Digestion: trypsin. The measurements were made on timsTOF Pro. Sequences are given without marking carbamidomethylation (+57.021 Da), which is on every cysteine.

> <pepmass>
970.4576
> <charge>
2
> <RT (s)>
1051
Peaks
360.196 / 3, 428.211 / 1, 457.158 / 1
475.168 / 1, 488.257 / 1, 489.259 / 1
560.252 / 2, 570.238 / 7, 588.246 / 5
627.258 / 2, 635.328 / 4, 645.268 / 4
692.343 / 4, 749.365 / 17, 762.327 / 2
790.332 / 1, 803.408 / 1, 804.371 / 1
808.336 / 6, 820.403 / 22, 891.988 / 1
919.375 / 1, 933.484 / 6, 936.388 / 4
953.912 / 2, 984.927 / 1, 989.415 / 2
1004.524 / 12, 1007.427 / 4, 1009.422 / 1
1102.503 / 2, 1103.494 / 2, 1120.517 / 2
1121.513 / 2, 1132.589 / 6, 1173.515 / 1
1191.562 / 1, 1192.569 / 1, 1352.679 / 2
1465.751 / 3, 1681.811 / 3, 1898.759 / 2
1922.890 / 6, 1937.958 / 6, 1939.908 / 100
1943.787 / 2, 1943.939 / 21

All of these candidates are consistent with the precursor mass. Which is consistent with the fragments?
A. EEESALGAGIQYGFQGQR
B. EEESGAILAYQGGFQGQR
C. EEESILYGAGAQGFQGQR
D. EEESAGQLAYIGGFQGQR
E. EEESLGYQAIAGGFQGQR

The answer is E, EEESLGYQAIAGGFQGQR. Totals of matched b and y ions: 7 for A, 9 for B, 11 for C, 9 for D and 20 for E.

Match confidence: 99%
Peak identities: {"y3": 360.196, "b4-H2O": 457.158, "b4": 475.168, "y4": 488.257, "a5": 560.252, "b5-H2O": 570.238, "b5": 588.246, "b6-H2O": 627.258, "y5": 635.328, "b6": 645.268, "y6": 692.343, "y7": 749.365, "b7-H2O": 790.332, "b7": 808.336, "y8": 820.403, "b8-NH3": 919.375, "y9": 933.484, "b8": 936.388, "b9-H2O": 989.415, "y10": 1004.524, "b9": 1007.427, "b10-H2O": 1102.503, "b10-NH3": 1103.494, "b10": 1120.517, "b10 M+1": 1121.513, "y11": 1132.589, "b11": 1191.562, "b11 M+1": 1192.569, "y13": 1352.679, "y14": 1465.751, "y16": 1681.811, "parent": 1939.908}